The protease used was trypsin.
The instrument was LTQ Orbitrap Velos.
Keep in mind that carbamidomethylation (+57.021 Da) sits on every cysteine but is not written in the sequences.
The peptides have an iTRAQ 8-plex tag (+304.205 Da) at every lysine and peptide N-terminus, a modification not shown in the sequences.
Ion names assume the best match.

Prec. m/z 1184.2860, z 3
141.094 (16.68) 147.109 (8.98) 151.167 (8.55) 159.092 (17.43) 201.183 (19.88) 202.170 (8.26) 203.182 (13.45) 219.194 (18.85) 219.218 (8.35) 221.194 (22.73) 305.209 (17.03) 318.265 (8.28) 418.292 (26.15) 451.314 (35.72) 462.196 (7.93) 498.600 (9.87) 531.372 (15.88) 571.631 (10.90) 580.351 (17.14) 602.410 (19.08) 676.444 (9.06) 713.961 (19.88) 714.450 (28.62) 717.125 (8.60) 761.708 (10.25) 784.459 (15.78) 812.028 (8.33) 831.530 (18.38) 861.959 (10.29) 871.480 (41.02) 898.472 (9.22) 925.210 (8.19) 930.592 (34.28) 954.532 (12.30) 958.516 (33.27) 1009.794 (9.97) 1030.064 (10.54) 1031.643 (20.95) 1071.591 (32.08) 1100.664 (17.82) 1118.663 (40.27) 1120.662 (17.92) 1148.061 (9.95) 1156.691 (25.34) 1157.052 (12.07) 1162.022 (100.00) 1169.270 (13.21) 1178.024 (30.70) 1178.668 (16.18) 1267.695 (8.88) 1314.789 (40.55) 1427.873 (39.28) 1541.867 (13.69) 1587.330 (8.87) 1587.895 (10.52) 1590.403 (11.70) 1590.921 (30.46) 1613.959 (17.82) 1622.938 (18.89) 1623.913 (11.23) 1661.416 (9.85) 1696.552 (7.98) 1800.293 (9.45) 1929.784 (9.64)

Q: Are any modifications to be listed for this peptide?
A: Yes. Reportable: oxidation on M16 and oxidation on M19.

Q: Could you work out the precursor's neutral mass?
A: The value is 3549.836 Da, the product of (m/z − 1.00728) and 3.

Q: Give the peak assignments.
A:
y_1: 451.314
y_2: 580.351
y_4: 784.459
y_5: 871.480
y_6: 958.516
y_7: 1071.591
b_1: 418.292
b_2: 531.372
b_3: 602.410
b_5: 831.530
b_6: 930.592
b_7: 1031.643
b_8: 1118.663
b_10: 1314.789
b_11: 1427.873
b_12: 1613.959
b_8-H2O: 1100.664
immonium W: 159.092
intact tag: 305.209

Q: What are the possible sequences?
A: LLATQVTSPVLWENTM[Oxidation]DLM[Oxidation]LSSGFEK
Conf.: 99%
Alternative assignments: -